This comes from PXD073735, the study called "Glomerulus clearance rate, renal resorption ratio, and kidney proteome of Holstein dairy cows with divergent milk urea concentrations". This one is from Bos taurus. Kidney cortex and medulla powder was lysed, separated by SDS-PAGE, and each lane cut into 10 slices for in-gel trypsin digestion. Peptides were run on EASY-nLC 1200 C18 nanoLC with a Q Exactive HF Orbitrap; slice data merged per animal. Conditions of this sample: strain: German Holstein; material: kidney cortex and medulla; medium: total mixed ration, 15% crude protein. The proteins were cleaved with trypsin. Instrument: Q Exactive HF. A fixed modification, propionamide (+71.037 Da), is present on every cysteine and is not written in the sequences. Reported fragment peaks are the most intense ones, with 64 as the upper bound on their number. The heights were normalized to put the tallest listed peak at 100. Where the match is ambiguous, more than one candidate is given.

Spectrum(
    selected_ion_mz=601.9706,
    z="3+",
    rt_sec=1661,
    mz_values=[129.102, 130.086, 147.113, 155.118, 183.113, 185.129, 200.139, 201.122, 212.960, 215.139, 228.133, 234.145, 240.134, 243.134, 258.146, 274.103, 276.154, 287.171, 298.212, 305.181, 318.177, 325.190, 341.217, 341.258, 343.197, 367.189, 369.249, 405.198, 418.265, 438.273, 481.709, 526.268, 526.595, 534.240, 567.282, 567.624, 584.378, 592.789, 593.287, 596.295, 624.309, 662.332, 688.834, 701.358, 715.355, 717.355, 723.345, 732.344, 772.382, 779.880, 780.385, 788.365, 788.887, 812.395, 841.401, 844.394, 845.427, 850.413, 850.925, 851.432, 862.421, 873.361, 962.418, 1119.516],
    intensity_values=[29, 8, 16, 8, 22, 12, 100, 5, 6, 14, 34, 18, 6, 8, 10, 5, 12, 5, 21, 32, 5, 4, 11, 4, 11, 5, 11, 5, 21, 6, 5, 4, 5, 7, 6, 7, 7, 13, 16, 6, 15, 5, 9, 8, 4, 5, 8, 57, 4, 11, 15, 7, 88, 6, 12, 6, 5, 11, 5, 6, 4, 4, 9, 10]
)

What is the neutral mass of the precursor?
1802.890 Da, found by subtracting 1.00728 from the m/z and multiplying the difference by 3.

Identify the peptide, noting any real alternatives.
NLLSEKEQEAKEEEK (prob. 0.99)

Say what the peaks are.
{"a2": 200.14, "y13^2+": 788.89, "y12^2+": 732.34, "b2": 228.13, "y1-H2O": 129.10, "LS-H2O internal": 183.11, "y1": 147.11, "y13-H2O^2+ isotope": 780.39, "y10^2+": 624.31, "y2": 276.15, "y13-H2O^2+": 779.88, "b6^2+": 343.20, "b3": 341.22, "y9": 1119.52, "y2-H2O": 258.15, "y11^2+": 688.83, "y1-NH3": 130.09, "y12-H2O^2+": 723.35, "y4": 534.24, "y7-H2O": 844.39, "p-NH3^3+": 596.30, "y6^2+": 367.19, "y3": 405.20, "y14^2+": 845.43, "LS internal": 201.12, "y5": 662.33, "y7": 862.42, "y6-H2O": 715.36}

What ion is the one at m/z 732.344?
m/z 732.344 represents y12^2+, namely the last 12 residues (SEKEQEAKEEEK), charge 2+.

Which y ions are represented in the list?
y1, y2, y3, y4, y5, y6, y7, y9, y10, y11, y12, y13 and y14.

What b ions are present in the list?
b2, b3 and b6.